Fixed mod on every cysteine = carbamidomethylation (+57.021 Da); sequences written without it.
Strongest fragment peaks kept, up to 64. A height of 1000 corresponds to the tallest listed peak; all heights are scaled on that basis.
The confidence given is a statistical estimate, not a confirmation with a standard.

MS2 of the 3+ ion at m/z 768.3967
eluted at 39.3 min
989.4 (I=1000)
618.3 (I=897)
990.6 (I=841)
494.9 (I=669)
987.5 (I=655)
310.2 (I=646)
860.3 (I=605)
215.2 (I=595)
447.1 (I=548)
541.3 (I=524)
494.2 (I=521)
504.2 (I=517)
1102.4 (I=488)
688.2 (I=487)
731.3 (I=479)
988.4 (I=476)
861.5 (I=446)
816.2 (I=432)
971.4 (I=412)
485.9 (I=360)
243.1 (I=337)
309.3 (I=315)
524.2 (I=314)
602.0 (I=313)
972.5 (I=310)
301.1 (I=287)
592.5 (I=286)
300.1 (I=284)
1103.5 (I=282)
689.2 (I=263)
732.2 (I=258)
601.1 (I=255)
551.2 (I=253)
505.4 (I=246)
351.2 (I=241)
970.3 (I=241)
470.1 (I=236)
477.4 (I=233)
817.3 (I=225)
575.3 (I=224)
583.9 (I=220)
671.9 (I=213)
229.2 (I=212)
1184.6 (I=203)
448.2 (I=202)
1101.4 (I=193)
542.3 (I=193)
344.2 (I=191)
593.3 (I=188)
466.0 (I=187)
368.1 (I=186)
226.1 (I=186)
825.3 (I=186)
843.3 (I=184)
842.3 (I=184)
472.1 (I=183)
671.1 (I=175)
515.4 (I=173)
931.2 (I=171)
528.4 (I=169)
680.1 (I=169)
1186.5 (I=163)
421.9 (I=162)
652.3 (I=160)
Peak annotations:
y2 +YK 310.2
y3 +H 447.1
y4 +G 504.2
y5 +N 618.3
y6 +I 731.3
y7 +E 860.3
y8 +E 989.4
y9 +L 1102.4
b4 470.1
b5 +A 541.3
b7 +FQ 816.2
b9 +NG 987.5
b9++ 494.2
b10++ +I 551.2
y7-H2O 842.3
y10-NH3 1186.5
b5-NH3 524.2
b9-NH3 970.3
b11-NH3 1184.6
y18+++ or b6 688.2
y7-NH3 or b15++ 843.3
y3 13C 448.2
b5 13C 542.3
y6 13C 732.2
b7 13C 817.3
b9 13C 988.4
y9 13C 1103.5
Top candidate: KLNNAFQNGITLEEINGHYK 99%
Mods: none | Chemical formula: C102H159N29O32 | Calculated monoisotopic mass: 2302.1706 Da | Matched intensity: 52% | Backbone bonds with an ion: 13 of 19 | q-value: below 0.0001 | From protein: Uncharacterized protein YqaP (yqaP, P45913) | Protein positions: 133-152 | Order not fixed by the main ion series: K1-N4, F6-Q7, N8-G9, Y19-K20

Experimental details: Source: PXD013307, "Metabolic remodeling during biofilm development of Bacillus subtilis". Sample source (organism): Bacillus subtilis subsp. subtilis NCIB 3610 = ATCC 6051 = DSM 10. Sample details: strain: NCIB 3610; material: pellicle biofilm cells; time: 32 h. Proteolysis was carried out with trypsin. Note that fragmentation was by HCD. Fragment tolerance: 0.5 m/z.